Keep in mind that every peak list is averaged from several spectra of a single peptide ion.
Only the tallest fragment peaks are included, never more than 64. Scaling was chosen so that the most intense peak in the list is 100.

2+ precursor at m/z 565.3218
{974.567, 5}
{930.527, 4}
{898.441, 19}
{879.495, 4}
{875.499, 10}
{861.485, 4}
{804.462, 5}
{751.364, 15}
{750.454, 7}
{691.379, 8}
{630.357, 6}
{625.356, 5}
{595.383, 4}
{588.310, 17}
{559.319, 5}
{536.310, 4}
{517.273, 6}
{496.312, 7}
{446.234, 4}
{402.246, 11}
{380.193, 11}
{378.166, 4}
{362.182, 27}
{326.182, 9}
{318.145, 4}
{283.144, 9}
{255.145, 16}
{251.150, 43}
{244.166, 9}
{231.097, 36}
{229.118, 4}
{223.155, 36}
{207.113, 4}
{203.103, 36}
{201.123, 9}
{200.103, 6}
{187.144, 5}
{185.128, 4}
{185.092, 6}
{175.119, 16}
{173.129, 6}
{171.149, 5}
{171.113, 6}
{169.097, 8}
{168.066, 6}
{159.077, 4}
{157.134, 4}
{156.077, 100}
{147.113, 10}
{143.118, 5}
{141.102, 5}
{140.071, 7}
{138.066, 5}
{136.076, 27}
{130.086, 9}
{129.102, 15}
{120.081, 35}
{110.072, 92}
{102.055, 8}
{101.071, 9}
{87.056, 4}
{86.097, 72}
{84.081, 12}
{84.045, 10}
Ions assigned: y1+ (156.077) | immonium H (110.072) | immonium L/I (86.097) | b2+ (251.150) | a2+ (223.155) | b3-H2O+ (362.182) | y2+ (255.145) | b3+ (380.193) | immonium E-H2O (84.045) | b8+ (875.499) | y3+ (326.182) | b6+ (691.379) | immonium E (102.055) | y7+ (750.454) | int. PTLLA (496.312) | int. AV (171.113) | y1-H2O+ (138.066) | b9+ (974.567) | b7+ (804.462) | int. AV-CO (143.118) | y8+ (879.495) | int. LA-CO (157.134) | y8-H2O+ (861.485) | int. LA (185.128) | int. PTLLAV (595.383)
Best hit: HLEPTLLAVH
Certainty: 99%
Molecular formula: C52H84N14O14; Bond coverage: 6 of 9; Residues the ladder does not order: H1-L2, P4-L6

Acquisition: The sample analysed here came from Escherichia coli. The fragmentation method was HCD.